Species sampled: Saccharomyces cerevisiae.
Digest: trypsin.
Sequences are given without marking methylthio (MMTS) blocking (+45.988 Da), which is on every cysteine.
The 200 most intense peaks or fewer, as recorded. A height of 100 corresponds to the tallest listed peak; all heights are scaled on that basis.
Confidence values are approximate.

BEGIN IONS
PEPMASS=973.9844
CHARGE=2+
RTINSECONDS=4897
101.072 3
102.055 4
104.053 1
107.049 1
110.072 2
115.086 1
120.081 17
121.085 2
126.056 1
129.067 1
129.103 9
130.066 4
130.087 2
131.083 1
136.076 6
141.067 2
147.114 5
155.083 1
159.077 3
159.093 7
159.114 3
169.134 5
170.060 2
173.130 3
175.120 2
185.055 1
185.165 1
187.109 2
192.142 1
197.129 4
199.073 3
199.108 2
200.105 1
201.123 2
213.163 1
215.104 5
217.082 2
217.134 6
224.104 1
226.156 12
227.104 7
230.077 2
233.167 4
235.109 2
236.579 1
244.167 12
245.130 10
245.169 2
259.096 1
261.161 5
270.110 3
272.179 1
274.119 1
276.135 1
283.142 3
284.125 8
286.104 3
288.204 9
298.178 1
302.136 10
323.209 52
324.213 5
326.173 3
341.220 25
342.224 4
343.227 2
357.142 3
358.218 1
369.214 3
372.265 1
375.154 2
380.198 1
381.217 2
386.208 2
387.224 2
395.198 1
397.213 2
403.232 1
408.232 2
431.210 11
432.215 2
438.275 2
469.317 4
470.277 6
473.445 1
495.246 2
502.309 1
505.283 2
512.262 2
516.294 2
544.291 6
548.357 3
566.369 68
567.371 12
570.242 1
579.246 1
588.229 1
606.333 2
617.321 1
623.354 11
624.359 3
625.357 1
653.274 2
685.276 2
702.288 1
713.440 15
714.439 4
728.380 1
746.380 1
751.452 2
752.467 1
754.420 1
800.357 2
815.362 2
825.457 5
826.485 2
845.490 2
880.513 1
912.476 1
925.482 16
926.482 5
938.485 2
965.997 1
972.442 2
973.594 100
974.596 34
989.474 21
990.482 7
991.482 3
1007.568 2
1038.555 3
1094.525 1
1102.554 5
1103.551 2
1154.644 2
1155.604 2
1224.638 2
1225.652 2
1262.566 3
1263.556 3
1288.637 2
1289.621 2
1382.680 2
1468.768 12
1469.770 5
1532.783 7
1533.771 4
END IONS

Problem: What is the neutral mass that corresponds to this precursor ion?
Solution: (m/z − 1.00728) × 2 = 1945.954 Da.

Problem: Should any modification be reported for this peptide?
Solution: Yep: oxidation on M11.

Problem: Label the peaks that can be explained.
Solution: 101.072 is imm. Q, 104.053 is imm. M, 120.081 is imm. F, 121.085 is imm. F isotope, 159.093 is imm. W, 175.120 is y1, 187.109 is a2, 215.104 is b2, 284.125 is b3-H2O, 288.204 is y2, 302.136 is b3, 386.208 is y3-NH3, 397.213 is b4-H2O, 403.232 is y3, 495.246 is y8++, 502.309 is y4, 617.321 is y5, 925.482 is y8-CH4SO, 926.482 is y8-CH4SO isotope, 989.474 is y8, 990.482 is y8 isotope, 991.482 is y8 2nd isotope, 1038.555 is y9-CH4SO, 1102.554 is y9, 1103.551 is y9 isotope, 1224.638 is y10-CH4SO, 1225.652 is y10-CH4SO isotope, 1288.637 is y10, 1468.768 is y12-CH4SO, 1469.770 is y12-CH4SO isotope, 1532.783 is y12

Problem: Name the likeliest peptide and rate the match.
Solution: VDSIPFWLPQM[Oxidation]DVDIR [99%]

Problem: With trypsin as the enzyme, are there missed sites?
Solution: No.

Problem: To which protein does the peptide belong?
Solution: Vacuolar transporter chaperone complex subunit 4 (VTC4, P47075), residues 471 to 486.